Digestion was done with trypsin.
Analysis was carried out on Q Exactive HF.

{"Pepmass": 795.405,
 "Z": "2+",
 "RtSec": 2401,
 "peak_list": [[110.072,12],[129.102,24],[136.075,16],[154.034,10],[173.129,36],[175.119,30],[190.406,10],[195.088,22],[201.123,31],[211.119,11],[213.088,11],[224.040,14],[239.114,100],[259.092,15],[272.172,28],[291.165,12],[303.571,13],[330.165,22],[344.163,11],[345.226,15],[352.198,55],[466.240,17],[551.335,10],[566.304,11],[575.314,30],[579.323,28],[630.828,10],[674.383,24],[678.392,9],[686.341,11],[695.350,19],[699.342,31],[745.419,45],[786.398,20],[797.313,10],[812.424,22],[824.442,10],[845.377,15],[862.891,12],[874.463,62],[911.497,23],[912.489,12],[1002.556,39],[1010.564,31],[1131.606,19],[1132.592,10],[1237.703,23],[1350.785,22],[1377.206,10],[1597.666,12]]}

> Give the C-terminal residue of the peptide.
Arginine, R.

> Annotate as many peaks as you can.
[(175.119, "y1 +R"), (345.226, "y3 +AV"), (575.314, "y5 +TE"), (674.383, "y6 +V"), (745.419, "y7 +A"), (874.463, "y8 +E"), (1002.556, "y9 +K"), (1131.606, "y10 +E"), (566.304, "y10++"), (630.828, "y11++ +E"), (695.350, "y12++ +E"), (201.123, "b2 +SL"), (330.165, "b3 +E"), (686.341, "y12-H2O++"), (699.342, "b13-H2O++"), (173.129, "a2"), (786.398, "precursor-H2O++"), (259.092, "internal EE")]

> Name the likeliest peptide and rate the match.
SLEEEKEAVTEAVR
Probability: 0.99

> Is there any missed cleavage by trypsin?
Number missed: 1, directly after K6.

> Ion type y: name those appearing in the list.
y1, y3, y5, y6, y7, y8, y9, y10, y11 and y12.

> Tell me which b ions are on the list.
b2 and b3.

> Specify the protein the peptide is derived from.
Serine--tRNA ligase, mitochondrial (SARS2, Q9N0F3), residues 105 to 118.